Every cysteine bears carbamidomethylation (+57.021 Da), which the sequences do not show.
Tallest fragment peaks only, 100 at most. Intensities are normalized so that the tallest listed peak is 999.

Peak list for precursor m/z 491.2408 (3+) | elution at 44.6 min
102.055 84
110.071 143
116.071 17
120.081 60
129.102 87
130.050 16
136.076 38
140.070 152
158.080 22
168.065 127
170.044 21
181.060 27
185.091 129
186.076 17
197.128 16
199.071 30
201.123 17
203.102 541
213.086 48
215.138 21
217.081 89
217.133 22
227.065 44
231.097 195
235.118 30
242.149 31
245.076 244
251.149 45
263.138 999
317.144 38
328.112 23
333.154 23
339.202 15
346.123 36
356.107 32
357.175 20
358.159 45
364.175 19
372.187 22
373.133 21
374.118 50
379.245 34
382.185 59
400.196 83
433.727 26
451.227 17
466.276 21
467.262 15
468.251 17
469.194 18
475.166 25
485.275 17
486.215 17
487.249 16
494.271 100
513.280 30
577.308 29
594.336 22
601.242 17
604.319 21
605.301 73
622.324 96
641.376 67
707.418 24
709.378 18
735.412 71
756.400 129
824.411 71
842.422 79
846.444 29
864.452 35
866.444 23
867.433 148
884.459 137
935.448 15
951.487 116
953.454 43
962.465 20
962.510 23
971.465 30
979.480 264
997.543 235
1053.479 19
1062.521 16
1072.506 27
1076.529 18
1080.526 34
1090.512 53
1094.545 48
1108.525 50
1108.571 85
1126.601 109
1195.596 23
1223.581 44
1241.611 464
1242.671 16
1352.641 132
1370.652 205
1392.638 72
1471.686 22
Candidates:
1) TEDELQDKIHPF (confidence 99%)
Mods: none
Share of listed intensity explained: 65%
Cleavages seen: 10 of 11
Organism: Bos taurus
What each peak is:
| m/z | ion |
|---|---|
| 102.055 | E immonium |
| 110.071 | H immonium |
| 120.081 | F immonium |
| 203.102 | a2 |
| 213.086 | b2-18 |
| 217.081 | int. ED-28 |
| 227.065 | int. ED-18 |
| 231.097 | b2 |
| 235.118 | int. HP |
| 242.149 | int. LQ |
| 245.076 | int. ED |
| 251.149 | int. IH |
| 263.138 | y2 |
| 328.112 | b3-18 |
| 346.123 | b3 |
| 356.107 | int. EDE-18 |
| 357.175 | int. LQD |
| 358.159 | int. DEL |
| 372.187 | int. QDK |
| 374.118 | int. EDE |
| 379.245 | int. KIH |
| 382.185 | y3-18 |
| 400.196 | y3 |
| 433.727 | y7-18^2 |
| 475.166 | b4 |
| 486.215 | int. DELQ |
| 494.271 | int. DKIH |
| 513.280 | y4 |
| 641.376 | y5 |
| 756.400 | y6 |
| 866.444 | y7-18 |
| 867.433 | y7-17 |
| 884.459 | y7 |
| 997.543 | y8 |
| 1072.506 | b9 |
| 1108.571 | y9-18 |
| 1241.611 | y10 |
| 1352.641 | y11-18 |
| 1370.652 | y11 |

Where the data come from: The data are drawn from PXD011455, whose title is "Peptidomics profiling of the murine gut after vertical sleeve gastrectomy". Taxonomy: Mus musculus. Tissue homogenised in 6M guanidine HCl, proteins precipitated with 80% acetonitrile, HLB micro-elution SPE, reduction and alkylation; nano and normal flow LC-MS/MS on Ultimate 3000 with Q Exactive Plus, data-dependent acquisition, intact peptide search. Recorded for this sample: extract: 80% acetonitrile supernatant, HLB solid phase extraction, reduced and alkylated peptides. No enzymatic digestion preceded the measurement of these peptides.